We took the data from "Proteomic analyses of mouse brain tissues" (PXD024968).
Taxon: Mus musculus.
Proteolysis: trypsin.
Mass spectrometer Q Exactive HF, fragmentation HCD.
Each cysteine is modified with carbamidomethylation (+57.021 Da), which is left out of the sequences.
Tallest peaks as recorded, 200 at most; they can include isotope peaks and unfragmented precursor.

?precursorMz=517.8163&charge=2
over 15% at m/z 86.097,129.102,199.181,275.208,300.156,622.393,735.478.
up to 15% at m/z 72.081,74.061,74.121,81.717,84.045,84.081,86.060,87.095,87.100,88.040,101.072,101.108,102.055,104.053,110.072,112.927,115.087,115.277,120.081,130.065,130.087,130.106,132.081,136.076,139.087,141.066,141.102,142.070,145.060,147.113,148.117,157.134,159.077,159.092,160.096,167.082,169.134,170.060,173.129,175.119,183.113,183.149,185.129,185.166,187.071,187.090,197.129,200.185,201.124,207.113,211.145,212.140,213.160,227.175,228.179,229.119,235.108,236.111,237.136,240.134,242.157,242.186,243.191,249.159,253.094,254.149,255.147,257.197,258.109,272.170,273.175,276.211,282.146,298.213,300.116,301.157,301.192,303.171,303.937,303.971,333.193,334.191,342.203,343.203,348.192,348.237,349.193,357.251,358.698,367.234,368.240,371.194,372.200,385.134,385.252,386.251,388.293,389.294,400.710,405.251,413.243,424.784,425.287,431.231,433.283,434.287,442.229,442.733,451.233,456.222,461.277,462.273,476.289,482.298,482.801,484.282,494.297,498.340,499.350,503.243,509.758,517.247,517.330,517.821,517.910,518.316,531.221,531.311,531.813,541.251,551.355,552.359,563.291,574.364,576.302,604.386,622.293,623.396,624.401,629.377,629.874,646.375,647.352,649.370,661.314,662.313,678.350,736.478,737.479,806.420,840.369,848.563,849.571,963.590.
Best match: ADLIAYLKK
Confidence: almost certain, 99%
Molecular formula: C49H83N11O13
Mass error: +0.8 ppm
Matched intensity: 73%
Cleavages seen: 8 of 8
Protein's organism: Mus musculus
Order taken from the database: none
What each peak is: 84.081 K-NH3 immonium | 86.097 L/I immonium | 87.100 L/I immonium 13C | 88.040 D immonium | 101.108 K immonium | 129.102 y1-H2O | 130.087 y1-NH3 | 130.106 y1-H2O 13C | 136.076 Y immonium | 147.113 y1 | 148.117 y1 13C | 157.134 IA-CO internal | 159.077 a2 | 185.129 IA internal | 187.071 b2 | 199.181 LI-CO internal | 200.185 LI-CO internal 13C | 201.124 DL-CO internal | 207.113 AY-CO internal | 227.175 LI internal | 228.179 LI internal 13C | 229.119 DL internal | 235.108 AY internal | 236.111 AY internal 13C | 242.186 LK internal | 243.191 LK internal 13C | 257.197 y2-H2O | 275.208 y2 | 276.211 y2 13C | 282.146 b3-H2O | 298.213 LIA internal | 300.156 b3 | 301.157 b3 13C | 342.203 DLI internal | 348.192 IAY internal | 349.193 IAY internal 13C | 388.293 y3 | 389.294 y3 13C | 405.251 YLK internal | 413.243 b4 | 424.784 y7^2 | 425.287 y7^2 13C | 461.277 LIAY internal | 476.289 AYLK internal | 482.298 y8^2 | 482.801 y8^2 13C | 484.282 b5 | 551.355 y4 | 552.359 y4 13C | 622.393 y5 | 623.396 y5 13C | 624.401 y5 13C2 | 735.478 y6 | 736.478 y6 13C | 737.479 y6 13C2 | 848.563 y7 | 849.571 y7 13C | 963.590 y8